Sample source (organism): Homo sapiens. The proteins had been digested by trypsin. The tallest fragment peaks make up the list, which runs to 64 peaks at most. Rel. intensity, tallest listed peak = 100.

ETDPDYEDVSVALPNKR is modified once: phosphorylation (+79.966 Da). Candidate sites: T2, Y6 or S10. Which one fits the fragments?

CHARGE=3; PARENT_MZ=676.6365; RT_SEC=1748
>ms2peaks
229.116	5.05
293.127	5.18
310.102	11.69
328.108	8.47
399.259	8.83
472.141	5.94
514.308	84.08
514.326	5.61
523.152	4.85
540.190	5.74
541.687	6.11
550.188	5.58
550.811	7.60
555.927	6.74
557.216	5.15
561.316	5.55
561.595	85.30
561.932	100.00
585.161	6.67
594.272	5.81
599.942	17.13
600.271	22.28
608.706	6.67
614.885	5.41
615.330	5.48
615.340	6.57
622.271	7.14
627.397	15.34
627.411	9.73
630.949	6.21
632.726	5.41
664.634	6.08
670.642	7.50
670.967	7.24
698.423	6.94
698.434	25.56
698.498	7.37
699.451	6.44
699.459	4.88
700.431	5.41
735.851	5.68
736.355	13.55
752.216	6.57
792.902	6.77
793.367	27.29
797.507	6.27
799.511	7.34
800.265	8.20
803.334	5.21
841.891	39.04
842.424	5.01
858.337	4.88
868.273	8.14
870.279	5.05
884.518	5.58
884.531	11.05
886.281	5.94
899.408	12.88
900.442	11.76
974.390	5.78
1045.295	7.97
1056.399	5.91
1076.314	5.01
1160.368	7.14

The signal assigned to y(13)²⁺ at 793.367, y(14)²⁺ at 841.891 and y(15)²⁺ at 899.408 is compatible with Y6 and not with T2. Compatible with y(8) at 884.531 and b(8) at 1045.295: Y6. Not compatible: S10. ETDPDY[+79.9663]EDVSVALPNKR, modified at Y6.

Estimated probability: 98%
Matched peaks:
- b(3)-H2O, 328.108
- y(7)²⁺, 399.259
- y(4), 514.308
- b(5)-H2O, 540.190
- y(14)³⁺, 561.595
- y(14)³⁺+i, 561.932
- int PDY[+79.9663]E, 585.161
- y(15)³⁺, 599.942
- y(15)³⁺+i, 600.271
- y(5), 627.397
- precursor-H2O³⁺, 670.642
- precursor-NH3³⁺, 670.967
- y(6), 698.434
- y(12)²⁺, 735.851
- y(13)²⁺, 793.367
- y(7), 797.507
- y(14)²⁺, 841.891
- y(8), 884.531
- y(15)²⁺, 899.408
- b(8), 1045.295